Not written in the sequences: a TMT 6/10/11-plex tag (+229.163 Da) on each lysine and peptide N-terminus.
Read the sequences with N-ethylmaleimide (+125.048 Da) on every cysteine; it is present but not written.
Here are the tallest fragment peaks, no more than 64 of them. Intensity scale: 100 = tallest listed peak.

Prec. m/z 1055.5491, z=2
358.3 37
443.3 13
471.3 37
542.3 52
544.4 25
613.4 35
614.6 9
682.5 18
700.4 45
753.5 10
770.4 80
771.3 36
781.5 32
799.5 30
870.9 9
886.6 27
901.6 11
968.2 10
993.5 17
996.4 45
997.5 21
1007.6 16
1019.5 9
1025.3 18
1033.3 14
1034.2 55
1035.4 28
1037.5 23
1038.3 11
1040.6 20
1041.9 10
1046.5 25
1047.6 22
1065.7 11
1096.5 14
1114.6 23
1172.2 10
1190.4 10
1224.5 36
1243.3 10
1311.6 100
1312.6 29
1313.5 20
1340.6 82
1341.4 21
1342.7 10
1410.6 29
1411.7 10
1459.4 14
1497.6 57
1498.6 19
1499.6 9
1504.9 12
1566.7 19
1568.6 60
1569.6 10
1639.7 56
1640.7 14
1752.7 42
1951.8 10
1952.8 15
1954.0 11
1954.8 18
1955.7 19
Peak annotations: 544.4 = y5 | 770.4 = y7 | 996.4 = y9 | 1224.5 = y10 | 1311.6 = y11 | 1410.6 = y12 | 1497.6 = y13 | 1568.6 = y14 | 1639.7 = y15 | 1752.7 = y16 | 358.3 = b1 | 471.3 = b2 | 542.3 = b3 | 613.4 = b4 | 700.4 = b5 | 799.5 = b6 | 886.6 = b7 | 1114.6 = b8 | 1340.6 = b10 | 1566.7 = b12 | 682.5 = b5-H2O | 781.5 = b6-H2O | 1096.5 = b8-H2O | 443.3 = a2 | 1046.5 = precursor-H2O²⁺ | 614.6 = b4 iso1 | 771.3 = y7 iso1 | 997.5 = y9 iso1 | 1312.6 = y11 iso1 | 1341.4 = b10 iso1 | 1411.7 = y12 iso1 | 1498.6 = y13 iso1 | 1569.6 = y14 iso1 | 1640.7 = y15 iso1
Assignment: QLAASVSCPEPEGQIAR [99%]
Modified residues: only the fixed ones
Elemental formula: C87[13C]4H149N24[15N]O30S
Error: +5.2 ppm
Intensity explained: 72%
Cleavages seen: 10 of 16
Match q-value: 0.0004
Protein: Nesprin-2 (Syne2, Q6ZWQ0)
Taxon: Mus musculus
Residues the ladder does not order: P9-E10, P11-E12, G13-R17

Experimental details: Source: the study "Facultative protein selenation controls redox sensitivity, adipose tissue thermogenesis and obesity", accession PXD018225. Organism: Mus musculus. Enzyme: trypsin. Fragmentation was carried out by CID, with LTQ Orbitrap Velos as the instrument. Fragment tolerance: 0.5 m/z.